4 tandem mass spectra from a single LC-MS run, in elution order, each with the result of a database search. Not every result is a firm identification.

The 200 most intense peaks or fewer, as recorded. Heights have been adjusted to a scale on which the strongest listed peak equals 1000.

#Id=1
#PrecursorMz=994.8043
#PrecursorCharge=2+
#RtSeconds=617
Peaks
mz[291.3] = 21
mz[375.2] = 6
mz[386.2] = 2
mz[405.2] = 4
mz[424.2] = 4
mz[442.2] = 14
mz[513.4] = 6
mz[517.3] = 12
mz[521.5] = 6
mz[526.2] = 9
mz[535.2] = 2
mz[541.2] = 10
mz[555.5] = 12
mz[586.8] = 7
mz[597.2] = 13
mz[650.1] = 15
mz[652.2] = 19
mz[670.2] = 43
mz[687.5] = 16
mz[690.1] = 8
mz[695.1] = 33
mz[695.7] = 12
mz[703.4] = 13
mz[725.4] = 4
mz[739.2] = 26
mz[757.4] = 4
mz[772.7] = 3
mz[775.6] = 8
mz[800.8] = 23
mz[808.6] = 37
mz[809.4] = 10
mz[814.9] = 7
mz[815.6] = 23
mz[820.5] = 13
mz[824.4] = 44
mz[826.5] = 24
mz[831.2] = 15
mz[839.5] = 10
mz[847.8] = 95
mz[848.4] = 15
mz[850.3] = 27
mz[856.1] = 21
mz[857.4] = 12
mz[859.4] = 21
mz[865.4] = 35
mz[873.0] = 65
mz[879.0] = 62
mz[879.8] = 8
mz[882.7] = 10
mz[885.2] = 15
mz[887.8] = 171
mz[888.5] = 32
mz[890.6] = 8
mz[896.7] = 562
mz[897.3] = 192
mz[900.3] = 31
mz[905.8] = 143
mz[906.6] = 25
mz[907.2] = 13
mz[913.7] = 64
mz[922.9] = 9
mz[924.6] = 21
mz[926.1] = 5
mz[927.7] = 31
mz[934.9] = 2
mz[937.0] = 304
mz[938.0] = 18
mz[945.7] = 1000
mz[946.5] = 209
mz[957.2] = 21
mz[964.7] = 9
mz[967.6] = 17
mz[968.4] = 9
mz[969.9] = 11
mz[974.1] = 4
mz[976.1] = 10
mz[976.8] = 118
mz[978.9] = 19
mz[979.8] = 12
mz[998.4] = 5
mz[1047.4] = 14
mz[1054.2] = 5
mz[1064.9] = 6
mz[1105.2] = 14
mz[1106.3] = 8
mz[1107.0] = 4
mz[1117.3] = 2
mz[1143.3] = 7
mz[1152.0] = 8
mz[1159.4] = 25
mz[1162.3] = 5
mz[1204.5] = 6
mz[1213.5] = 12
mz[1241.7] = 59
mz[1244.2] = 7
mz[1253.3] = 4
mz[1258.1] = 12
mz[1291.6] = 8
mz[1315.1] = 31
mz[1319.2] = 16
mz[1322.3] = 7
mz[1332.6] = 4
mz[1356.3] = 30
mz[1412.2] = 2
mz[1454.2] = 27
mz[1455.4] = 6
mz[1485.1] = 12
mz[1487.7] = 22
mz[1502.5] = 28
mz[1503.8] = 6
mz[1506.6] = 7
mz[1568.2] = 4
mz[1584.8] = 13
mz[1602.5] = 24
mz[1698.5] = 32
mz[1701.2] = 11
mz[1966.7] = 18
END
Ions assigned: y3 291.3, y8 888.5, b5 670.2, b11 1454.2, b13 1698.5, y13-H3PO4 1487.7, y14-H3PO4 1602.5, b6-H3PO4 739.2, b11-H3PO4 1356.3, b13-H3PO4²⁺ 800.8, parent-H3PO4²⁺ 945.7, b11 iso1 1455.4
Plausible peptides:
#1 KC(cam)DHES(ph)S(ph)PGT(ph)DEDKSG (0.80)
#2 none of these (0.20)

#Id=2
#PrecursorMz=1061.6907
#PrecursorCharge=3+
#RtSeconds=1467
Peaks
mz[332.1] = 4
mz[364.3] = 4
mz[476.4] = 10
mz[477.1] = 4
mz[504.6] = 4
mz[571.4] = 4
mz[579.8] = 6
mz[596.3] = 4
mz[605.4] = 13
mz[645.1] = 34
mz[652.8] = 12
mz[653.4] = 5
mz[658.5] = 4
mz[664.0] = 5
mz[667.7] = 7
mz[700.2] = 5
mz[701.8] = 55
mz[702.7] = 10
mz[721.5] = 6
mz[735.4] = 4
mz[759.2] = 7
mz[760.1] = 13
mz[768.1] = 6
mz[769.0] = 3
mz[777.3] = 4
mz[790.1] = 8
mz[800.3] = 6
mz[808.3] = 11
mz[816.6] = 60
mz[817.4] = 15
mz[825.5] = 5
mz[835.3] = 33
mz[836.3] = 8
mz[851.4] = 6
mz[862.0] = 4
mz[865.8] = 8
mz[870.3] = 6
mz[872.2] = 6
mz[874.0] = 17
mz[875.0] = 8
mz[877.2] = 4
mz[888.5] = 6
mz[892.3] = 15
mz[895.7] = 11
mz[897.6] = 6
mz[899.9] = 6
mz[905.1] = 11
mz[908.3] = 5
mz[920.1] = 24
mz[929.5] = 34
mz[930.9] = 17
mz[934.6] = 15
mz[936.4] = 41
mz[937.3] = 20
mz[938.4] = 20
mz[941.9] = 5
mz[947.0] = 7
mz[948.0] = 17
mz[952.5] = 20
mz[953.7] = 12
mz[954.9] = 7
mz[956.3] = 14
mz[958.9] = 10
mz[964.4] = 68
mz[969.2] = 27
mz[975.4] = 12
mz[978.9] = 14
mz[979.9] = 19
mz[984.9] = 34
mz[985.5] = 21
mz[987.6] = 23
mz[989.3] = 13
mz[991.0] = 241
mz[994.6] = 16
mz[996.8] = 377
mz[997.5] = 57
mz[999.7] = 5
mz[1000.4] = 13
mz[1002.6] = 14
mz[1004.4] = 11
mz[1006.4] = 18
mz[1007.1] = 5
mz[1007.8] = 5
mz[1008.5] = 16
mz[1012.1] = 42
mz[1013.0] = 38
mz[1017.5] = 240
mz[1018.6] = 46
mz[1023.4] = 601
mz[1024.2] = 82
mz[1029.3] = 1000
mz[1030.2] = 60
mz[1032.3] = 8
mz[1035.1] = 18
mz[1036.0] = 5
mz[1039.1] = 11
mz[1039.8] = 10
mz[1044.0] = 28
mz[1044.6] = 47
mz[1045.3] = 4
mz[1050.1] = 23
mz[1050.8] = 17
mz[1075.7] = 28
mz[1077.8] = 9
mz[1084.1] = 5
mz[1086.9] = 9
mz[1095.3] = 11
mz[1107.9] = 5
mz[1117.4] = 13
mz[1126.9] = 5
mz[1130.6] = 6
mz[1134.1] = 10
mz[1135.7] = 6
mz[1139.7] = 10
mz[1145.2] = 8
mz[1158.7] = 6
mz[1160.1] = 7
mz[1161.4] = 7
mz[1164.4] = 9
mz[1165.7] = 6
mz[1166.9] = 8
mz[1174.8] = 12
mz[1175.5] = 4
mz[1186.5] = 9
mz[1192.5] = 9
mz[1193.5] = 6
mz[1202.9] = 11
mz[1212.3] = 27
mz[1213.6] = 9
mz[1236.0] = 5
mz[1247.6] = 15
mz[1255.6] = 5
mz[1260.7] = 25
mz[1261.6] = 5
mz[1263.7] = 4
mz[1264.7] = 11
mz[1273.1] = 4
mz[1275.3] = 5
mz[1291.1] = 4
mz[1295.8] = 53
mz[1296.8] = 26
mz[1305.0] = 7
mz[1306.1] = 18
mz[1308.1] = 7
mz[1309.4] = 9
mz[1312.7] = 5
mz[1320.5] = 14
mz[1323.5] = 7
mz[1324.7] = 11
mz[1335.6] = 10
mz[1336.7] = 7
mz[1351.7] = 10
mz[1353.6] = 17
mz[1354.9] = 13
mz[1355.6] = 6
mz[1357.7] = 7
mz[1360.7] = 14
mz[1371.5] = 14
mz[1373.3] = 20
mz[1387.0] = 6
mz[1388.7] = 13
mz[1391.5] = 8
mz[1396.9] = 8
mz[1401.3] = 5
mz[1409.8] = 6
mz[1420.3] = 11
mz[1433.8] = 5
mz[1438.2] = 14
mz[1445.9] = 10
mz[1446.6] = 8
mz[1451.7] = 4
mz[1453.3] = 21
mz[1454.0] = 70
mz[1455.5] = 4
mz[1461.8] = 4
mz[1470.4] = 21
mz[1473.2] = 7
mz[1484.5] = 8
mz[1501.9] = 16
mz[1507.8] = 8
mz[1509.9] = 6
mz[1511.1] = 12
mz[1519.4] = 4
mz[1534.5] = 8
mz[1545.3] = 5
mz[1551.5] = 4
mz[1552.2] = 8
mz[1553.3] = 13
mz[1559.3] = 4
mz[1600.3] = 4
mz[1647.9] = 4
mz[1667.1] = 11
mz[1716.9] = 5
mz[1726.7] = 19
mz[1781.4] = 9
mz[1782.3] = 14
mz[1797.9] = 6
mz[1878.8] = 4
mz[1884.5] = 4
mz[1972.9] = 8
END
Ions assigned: y7 835.3, y8 936.4, y14²⁺ 816.6, y20²⁺ 1212.3, y24²⁺ 1453.3, y25³⁺ 1023.4, b5 645.1, y16-H2O²⁺ 929.5, y25-H3PO4³⁺ 991.0, y25-H2O³⁺ 1017.5, b18-H3PO4²⁺ 1075.7, b25-H3PO4²⁺ 1470.4, parent-H3PO4³⁺ 1029.3, y7 iso1 836.3, y8 iso1 937.3
Plausible peptides:
#1 NYAES(ph)DHS(ph)EDEDNDNNS(ph)ATTEESNKK (0.45)
#2 NY(ph)AESDHS(ph)EDEDNDNNS(ph)ATTEESNKK (0.20)
#3 NYAES(ph)DHS(ph)EDEDNDNNSAT(ph)TEESNKK (0.05)
#4 NY(ph)AES(ph)DHSEDEDNDNNS(ph)ATTEESNKK (0.05)
#5 none of these (0.25)

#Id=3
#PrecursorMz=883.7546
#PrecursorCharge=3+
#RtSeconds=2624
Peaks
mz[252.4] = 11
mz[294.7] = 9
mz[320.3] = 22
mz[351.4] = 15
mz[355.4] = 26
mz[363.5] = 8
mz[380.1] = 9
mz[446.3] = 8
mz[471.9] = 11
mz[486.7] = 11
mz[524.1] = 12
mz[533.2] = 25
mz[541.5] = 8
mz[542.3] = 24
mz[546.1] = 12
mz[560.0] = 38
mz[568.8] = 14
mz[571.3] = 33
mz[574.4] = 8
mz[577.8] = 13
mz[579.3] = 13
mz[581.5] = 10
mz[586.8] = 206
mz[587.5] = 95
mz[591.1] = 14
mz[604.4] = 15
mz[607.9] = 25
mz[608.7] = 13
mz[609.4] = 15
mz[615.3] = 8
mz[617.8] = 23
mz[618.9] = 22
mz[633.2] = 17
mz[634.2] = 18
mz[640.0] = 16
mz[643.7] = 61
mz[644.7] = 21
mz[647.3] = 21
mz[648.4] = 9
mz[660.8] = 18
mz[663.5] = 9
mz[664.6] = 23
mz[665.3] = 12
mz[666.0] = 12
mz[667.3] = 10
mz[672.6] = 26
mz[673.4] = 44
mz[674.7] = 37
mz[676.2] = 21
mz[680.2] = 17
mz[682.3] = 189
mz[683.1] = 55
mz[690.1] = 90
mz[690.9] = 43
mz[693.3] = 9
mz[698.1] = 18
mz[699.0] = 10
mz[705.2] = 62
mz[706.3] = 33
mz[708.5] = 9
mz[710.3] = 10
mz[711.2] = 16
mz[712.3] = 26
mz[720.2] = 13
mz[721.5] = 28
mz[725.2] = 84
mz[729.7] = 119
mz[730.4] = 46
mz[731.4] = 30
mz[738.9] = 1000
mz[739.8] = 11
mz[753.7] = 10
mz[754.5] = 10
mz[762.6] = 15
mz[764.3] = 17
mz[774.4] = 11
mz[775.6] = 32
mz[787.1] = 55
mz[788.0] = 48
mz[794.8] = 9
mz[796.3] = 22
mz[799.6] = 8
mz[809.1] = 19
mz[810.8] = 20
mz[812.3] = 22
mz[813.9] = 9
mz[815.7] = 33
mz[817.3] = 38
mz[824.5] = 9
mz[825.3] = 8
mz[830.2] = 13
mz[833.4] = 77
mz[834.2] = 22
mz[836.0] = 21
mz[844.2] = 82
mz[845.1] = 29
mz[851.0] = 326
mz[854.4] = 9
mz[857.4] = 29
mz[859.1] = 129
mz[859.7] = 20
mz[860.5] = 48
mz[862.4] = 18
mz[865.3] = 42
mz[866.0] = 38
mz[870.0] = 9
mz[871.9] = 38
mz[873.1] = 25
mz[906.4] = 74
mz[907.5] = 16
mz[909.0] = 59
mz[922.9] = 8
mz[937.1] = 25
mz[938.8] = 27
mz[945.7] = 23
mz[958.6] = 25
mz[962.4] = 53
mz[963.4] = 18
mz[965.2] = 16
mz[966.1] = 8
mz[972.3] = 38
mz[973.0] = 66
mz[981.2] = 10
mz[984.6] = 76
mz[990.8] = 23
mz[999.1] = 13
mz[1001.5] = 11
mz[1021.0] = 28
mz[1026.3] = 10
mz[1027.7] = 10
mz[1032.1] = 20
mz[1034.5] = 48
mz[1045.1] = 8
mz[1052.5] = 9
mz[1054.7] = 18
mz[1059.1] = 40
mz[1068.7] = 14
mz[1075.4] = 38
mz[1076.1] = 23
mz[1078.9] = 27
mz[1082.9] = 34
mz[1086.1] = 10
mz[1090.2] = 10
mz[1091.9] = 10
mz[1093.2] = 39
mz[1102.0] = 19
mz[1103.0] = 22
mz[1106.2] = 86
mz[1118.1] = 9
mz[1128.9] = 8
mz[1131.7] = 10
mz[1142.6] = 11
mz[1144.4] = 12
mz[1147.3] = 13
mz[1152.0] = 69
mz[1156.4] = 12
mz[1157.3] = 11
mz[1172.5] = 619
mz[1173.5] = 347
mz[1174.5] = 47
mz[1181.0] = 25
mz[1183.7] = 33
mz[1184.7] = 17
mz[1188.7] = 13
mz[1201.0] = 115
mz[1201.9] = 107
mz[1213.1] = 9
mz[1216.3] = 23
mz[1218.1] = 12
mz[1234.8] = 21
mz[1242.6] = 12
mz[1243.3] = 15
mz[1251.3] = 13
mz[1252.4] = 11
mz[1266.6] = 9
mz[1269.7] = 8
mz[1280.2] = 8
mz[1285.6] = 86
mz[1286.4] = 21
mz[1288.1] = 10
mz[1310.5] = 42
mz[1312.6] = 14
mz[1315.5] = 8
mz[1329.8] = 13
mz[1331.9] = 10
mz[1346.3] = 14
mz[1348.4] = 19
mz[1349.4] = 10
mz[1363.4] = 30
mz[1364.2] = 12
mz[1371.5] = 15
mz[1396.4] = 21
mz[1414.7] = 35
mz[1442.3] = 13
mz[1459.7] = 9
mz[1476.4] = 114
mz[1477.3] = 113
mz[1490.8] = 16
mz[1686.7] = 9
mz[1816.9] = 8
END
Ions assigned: y5 533.2, y7 705.2, y8 833.4, y9 962.4, y10 1075.4, y11 1172.5, y11²⁺ 586.8, y12 1285.6, y13 1414.7, y16²⁺ 871.9, b8 906.4, b9 1034.5, b12 1363.4, b12²⁺ 682.3, b13 1476.4, b13²⁺ 738.9, b15²⁺ 844.2, b17²⁺ 972.3, b22²⁺ 1201.0, b13-H3PO4²⁺ 690.1, b13-H2O²⁺ 729.7, b16-H3PO4²⁺ 859.1, parent-H3PO4³⁺ 851.0, y7 iso1 706.3, b8 iso1 907.5, y9 iso1 963.4, y11 iso1 1173.5, y12 iso1 1286.4, b13 iso1 1477.3
Plausible peptides:
#1 SSNSHS(ph)PEKSLEIPLEQGDSVVTK selected as M+1 (0.45)
#2 SSNS(ph)HSPEKSLEIPLEQGDSVVTK selected as M+1 (0.20)
#3 SS(ph)NSHSPEKSLEIPLEQGDSVVTK selected as M+1 (0.15)
#4 S(ph)SNSHSPEKSLEIPLEQGDSVVTK selected as M+1 (0.15)

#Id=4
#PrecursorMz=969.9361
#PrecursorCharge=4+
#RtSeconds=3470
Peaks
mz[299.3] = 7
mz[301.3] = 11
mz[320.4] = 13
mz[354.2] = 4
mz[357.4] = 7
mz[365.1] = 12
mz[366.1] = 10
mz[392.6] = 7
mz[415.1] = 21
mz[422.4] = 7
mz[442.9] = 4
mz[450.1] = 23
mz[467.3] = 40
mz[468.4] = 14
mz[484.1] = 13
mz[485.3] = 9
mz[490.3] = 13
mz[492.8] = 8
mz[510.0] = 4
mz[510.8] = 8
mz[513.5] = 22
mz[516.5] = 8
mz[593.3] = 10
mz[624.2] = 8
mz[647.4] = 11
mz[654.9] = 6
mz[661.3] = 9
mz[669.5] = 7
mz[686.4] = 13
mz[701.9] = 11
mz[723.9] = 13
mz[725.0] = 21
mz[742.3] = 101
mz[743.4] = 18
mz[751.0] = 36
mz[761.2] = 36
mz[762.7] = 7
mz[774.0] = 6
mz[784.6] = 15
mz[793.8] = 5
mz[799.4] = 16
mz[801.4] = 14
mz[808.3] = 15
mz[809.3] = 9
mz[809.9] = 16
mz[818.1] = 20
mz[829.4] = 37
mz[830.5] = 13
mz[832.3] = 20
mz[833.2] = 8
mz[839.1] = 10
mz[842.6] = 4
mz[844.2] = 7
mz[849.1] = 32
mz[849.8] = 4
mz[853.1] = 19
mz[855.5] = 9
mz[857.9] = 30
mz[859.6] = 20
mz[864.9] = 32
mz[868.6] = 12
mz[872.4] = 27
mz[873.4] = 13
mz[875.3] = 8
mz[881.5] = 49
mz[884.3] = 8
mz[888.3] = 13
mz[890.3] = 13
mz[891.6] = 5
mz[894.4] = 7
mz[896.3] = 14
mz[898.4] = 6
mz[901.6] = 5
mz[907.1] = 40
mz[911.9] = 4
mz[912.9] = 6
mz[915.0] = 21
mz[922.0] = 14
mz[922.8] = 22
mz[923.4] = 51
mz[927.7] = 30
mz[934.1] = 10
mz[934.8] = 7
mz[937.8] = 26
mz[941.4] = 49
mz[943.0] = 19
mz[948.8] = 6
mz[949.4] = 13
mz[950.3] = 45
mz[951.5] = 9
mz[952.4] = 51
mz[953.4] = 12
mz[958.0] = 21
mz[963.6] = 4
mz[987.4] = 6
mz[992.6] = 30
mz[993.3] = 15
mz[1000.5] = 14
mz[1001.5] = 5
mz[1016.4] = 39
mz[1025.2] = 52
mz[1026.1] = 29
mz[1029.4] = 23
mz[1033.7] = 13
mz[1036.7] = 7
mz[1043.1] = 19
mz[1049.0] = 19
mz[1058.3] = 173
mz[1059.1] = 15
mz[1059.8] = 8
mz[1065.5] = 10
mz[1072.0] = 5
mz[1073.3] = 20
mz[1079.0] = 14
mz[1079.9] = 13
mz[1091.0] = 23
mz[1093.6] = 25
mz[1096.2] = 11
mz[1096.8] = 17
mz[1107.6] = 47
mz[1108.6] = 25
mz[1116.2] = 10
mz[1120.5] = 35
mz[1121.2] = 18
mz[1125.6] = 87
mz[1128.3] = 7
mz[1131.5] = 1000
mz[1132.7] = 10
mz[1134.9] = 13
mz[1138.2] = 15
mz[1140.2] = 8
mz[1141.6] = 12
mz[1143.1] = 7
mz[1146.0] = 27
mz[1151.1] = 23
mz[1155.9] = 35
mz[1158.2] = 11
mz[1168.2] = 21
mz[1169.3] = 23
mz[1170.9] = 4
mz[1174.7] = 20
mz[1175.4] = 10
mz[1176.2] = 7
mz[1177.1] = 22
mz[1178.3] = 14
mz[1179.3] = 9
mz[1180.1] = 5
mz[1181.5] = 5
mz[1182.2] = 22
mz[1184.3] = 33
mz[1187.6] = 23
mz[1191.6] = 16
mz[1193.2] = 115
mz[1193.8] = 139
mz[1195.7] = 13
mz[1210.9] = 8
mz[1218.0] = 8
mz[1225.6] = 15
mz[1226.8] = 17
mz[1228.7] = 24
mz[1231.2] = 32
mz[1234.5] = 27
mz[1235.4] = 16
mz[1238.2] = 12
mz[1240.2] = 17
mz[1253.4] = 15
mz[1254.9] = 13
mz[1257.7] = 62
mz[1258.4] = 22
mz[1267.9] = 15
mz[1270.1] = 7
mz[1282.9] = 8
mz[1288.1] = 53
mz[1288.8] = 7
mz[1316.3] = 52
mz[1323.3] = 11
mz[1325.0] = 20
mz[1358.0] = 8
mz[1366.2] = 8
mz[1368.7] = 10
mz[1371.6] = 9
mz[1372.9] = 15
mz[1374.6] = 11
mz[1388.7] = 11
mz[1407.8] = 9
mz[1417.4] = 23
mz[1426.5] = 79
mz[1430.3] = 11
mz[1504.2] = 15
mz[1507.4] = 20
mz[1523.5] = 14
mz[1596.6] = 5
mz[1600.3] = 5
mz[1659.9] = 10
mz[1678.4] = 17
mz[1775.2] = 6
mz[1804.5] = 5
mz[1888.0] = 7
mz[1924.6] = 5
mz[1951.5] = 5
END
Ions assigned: y6 742.3, y7 829.4, y9²⁺ 513.5, y19²⁺ 1107.6, y21²⁺ 1257.7, y29³⁺ 1131.5, y31³⁺ 1193.2, b16²⁺ 881.5, b5-H2O 467.3, y18²⁺ or b10-NH3 1058.3, y29-NH3³⁺ or y29-H2O³⁺ 1125.6, b5-H2O iso1 468.4, y6 iso1 743.4, y7 iso1 830.5
Plausible peptides:
#1 LGQGEPTFMNSTVYHVPDVADMDC(cam)WPVSPEFGHR selected as M+1 (0.75)
#2 LGQGEPTFMN(deam)STVYHVPDVADMDC(cam)WPVSPEFGHR (0.10)

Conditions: Sample species: Mus musculus. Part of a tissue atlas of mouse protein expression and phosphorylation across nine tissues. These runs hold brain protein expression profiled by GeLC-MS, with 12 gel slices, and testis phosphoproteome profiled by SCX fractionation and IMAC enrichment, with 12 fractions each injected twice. The sample: run type: fraction series; material: testis; extract: phosphopeptides, SCX-IMAC enrichment; fraction: 11. Digestion enzyme: trypsin. Acquisition details: instrument LTQ Orbitrap, fragmentation CID. Fragment tolerance: 0.5 m/z.